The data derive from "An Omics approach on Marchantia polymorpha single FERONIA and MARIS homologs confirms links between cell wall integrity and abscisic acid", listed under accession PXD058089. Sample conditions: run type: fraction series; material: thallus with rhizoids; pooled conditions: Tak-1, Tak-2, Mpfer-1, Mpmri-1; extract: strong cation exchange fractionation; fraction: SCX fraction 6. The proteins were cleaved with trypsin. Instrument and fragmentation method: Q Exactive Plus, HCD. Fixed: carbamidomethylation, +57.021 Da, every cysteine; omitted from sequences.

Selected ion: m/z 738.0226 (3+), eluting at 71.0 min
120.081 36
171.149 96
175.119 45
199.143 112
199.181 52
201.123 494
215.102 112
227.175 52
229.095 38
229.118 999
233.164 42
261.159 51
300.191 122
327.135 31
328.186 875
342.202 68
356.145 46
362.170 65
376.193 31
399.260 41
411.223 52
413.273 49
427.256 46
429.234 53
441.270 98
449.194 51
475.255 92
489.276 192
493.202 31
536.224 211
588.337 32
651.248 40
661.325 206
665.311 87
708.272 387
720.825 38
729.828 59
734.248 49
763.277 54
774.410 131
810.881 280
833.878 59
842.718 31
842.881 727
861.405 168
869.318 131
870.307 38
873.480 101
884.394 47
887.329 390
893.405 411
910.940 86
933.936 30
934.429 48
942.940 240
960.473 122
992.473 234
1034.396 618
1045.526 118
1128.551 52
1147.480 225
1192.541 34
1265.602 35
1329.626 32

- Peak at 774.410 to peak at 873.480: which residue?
  Peak-to-peak difference 99.070; matches valine (V), residue mass 99.068.

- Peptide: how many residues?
  20 residues.

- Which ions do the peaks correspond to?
  175.119 = y(1)+; 376.193 = y(3)+; 489.276 = y(4)+; 661.325 = y(6)+; 774.410 = y(7)+; 873.480 = y(8)+; 1045.526 = y(10)+; 1329.626 = y(12)+; 665.311 = y(12)++; 729.828 = y(13)++; 842.881 = y(15)++; 893.405 = y(16)++; 942.940 = y(17)++; 992.473 = y(18)++; 229.118 = b(2)+; 328.186 = b(3)+; 427.256 = b(4)+; 720.825 = y(13)-H2O++; 810.881 = y(15)-CH4SO++; 833.878 = y(15)-H2O++; 861.405 = y(16)-CH4SO++; 884.394 = y(16)-H2O++; 910.940 = y(17)-CH4SO++; 933.936 = y(17)-H2O++; 934.429 = y(17)-NH3++; 960.473 = y(18)-CH4SO++; 201.123 = a(2)+; 300.191 = a(3)+; 399.260 = a(4)+; 171.149 = int(VV-CO); 199.143 = int(VV); 215.102 = int(DV); 356.145 = int(PEE); 429.234 = int(EVVT); 493.202 = int(PEEH)

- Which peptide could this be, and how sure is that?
  - VEVVTPEEHM[Oxidation]GDVIGDLNSR	99%

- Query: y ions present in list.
  y1, y3, y4, y6, y7, y8, y10, y12, y13, y15, y16, y17 and y18.